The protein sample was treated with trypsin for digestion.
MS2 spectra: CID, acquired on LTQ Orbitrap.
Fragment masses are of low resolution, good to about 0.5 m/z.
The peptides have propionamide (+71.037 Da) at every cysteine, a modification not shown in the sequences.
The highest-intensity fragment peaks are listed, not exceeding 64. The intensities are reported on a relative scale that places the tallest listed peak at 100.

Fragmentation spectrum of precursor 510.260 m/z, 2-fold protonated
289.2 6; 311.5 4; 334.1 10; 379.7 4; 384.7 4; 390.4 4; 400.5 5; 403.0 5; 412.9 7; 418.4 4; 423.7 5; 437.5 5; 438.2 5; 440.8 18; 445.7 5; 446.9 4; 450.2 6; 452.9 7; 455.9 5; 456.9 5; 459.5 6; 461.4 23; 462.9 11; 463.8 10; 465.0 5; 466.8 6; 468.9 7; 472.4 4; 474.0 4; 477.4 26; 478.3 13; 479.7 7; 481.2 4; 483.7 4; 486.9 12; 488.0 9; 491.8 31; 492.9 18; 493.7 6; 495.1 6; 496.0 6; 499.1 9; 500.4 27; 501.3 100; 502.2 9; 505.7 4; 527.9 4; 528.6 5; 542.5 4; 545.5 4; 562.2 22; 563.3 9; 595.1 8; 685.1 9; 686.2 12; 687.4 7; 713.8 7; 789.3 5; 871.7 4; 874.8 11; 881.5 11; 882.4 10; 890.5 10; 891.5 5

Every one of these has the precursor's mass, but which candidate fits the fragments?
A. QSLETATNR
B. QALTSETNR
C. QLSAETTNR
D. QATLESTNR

A
Matching the b and y ions to the spectrum gives 6 for A, 4 for B, 4 for C and 4 for D.

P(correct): 98%
Marked peaks: 289.2 [y2]; 461.4 [y4]; 501.3 [precursor-18^2]; 562.2 [y5]; 563.3 [y5 M+1]